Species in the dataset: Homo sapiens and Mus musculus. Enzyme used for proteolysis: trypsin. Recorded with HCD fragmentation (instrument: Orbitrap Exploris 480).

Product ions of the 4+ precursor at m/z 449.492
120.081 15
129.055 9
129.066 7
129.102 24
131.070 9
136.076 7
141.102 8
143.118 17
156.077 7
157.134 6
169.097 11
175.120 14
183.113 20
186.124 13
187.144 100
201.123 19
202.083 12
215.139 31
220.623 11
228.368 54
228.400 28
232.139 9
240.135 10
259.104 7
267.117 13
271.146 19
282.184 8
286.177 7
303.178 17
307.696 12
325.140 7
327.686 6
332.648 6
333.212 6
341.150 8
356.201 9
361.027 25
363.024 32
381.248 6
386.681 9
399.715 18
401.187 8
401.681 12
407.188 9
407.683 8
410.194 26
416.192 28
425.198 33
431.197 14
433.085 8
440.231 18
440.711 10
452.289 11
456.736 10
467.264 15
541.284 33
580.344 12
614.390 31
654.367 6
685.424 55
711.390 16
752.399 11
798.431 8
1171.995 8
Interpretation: EVGKALDGINSGITHAGR
Confidence: 99%
Alternatives: none in contention
Modifications: none
Share of listed intensity explained: 25%
Bonds covered: 9 of 17
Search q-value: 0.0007
Source protein: Suprabasin (SBSN, Q6UWP8)
Location: 46-63
Order taken from the database: E1-I9
Fragment matches: 175.12 y1, 232.14 y2, 303.18 y3, 440.23 y4, 220.62 y4^2, 541.28 y5, 271.15 y5^2, 654.37 y6, 327.69 y6^2, 711.39 y7, 356.20 y7^2, 798.43 y8, 399.72 y8^2, 456.74 y9^2, 467.26 b5-H2O, 580.34 b6-H2O, 752.40 b8-H2O, 201.12 a2, 259.10 int. NSG
Likely also present: TIAPALVSK, 2+, precursor 450.28. Ions: 215.14 b2, 286.18 b3, 333.21 y3, 614.39 y6, 685.42 y7